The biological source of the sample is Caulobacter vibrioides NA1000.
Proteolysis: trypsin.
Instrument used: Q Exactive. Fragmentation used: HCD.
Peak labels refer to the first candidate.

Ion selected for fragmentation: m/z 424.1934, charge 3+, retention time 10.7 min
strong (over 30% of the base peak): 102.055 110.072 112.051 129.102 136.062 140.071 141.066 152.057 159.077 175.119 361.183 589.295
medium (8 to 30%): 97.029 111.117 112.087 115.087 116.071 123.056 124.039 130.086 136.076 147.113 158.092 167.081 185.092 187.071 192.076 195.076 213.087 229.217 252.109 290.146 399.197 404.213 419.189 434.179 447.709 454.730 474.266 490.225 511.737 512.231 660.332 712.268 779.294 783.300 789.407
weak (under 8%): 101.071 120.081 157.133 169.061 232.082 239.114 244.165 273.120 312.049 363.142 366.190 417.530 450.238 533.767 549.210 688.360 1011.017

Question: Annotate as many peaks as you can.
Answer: 102.055: a1; 110.072: imm(H); 112.087: imm(R-17); 158.092: y1-17; 175.119: y1; 213.087: b2-18; 273.120: y2-17; 290.146: y2; 361.183: y3; 399.197: y7(2+); 447.709: y8-17(2+); 474.266: y4; 511.737: y9-18(2+); 512.231: y9-17(2+); 589.295: y5; 660.332: y6; 779.294: b7-18

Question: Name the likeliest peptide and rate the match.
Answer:
1. ETENHADLADR | 99%
Looks chimeric with: GEGTHTVVAEDR (3+, m/z 424.21): 187.071: b2; 419.189: y3; 490.225: y4; 688.360: y6; 789.407: y7